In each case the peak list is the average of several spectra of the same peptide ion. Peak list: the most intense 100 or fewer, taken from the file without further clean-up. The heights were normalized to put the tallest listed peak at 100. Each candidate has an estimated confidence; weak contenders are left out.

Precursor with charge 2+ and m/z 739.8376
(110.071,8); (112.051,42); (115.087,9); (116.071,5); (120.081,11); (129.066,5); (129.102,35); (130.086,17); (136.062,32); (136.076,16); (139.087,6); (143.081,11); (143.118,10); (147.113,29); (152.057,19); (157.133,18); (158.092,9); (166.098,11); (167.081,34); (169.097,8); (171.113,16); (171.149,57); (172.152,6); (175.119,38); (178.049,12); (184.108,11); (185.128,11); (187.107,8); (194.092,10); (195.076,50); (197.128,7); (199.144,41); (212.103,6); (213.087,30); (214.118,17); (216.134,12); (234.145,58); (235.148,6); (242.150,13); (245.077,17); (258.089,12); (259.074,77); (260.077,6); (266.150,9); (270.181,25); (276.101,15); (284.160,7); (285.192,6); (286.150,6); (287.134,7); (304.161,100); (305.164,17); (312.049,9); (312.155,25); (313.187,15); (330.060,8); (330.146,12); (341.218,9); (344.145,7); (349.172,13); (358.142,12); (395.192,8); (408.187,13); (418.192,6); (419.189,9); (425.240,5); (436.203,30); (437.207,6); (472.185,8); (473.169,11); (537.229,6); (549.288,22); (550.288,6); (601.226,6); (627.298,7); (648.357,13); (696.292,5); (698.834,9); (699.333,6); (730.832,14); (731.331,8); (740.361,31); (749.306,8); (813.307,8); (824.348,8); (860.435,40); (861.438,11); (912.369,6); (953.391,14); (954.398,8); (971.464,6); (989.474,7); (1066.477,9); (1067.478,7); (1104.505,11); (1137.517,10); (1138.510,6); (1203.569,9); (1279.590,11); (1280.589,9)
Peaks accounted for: 259.07 (b2-NH3), 234.15 (y2), 860.44 (y8), 129.10 (y1-H2O), 436.20 (y4), 147.11 (y1), 312.16 (PDV internal), 549.29 (y5), 130.09 (y1-NH3), 276.10 (b2), 730.83 (parent-H2O^2), 349.17 (y3), 648.36 (y6), 358.14 (b3-NH3), 216.13 (y2-H2O), 258.09 (b2-H2O), 861.44 (y8 isotope), 1104.51 (y10), 473.17 (b4-NH3), 1203.57 (y11), 731.33 (parent-H2O^2 isotope), 472.19 (b4-H2O), 813.31 (b7-H2O), 627.30 (PDVLSD internal), 344.15 (VDE internal), 989.47 (y9), 212.10 (b2-CH4SO), 260.08 (b2-NH3 isotope), 601.23 (b5-H2O), 550.29 (y5 isotope), 912.37 (b8-H2O), 437.21 (y4 isotope), 971.46 (y9-H2O), 235.15 (y2 isotope), 418.19 (y4-H2O), 425.24 (PDVL internal)
Possible peptides: {"QM(+15.99)VDEPDVLSDSK": 0.99}
Modified residues: oxidation on M2 | Order taken from the database: Q1-M2, P6-D7

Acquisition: The material is from Escherichia coli. Fragmentation used: HCD.